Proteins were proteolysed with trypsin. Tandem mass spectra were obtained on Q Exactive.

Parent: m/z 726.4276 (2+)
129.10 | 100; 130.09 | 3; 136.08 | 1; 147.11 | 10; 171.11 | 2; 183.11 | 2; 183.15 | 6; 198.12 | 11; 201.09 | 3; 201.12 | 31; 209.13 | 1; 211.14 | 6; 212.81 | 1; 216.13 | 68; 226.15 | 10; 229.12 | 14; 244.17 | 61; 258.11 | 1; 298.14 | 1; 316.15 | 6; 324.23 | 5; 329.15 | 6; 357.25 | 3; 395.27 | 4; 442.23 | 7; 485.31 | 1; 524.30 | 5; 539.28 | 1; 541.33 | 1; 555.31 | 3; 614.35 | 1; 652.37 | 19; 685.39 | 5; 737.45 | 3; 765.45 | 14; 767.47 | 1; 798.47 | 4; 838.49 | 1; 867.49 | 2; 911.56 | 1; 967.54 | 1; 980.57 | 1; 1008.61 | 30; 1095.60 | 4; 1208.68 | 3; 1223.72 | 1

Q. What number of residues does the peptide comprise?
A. 13 residues long.

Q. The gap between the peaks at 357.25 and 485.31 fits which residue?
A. Observed 128.06, residue mass 128.06, matched to glutamine (Q).

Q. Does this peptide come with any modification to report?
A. No, there is none to report.

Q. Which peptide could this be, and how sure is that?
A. DISKPIIAEQIPK
Confidence: 99%
Other contenders: nothing close

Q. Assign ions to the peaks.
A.
y1-H2O: 129.10
y1-NH3: 130.09
y1: 147.11
a2: 201.12
y2-H2O: 226.15
b2: 229.12
y2: 244.17
b3-H2O: 298.14
b3: 316.15
internal-PII: 324.23
internal-AEQ: 329.15
y3: 357.25
internal-PIIA: 395.27
internal-IAEQ: 442.23
y4: 485.31
internal-PIIAE: 524.30
y5: 614.35
internal-PIIAEQ: 652.37
y6: 685.39
b7: 767.47
y7: 798.47
b8: 838.49
y8: 911.56
b9: 967.54
y9: 1008.61
b10: 1095.60
b11: 1208.68
y11: 1223.72

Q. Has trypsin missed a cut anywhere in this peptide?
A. None were missed.

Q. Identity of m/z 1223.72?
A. The signal at m/z 1223.72 is annotated y11: the last 11 residues (SKPIIAEQIPK), charge 1+.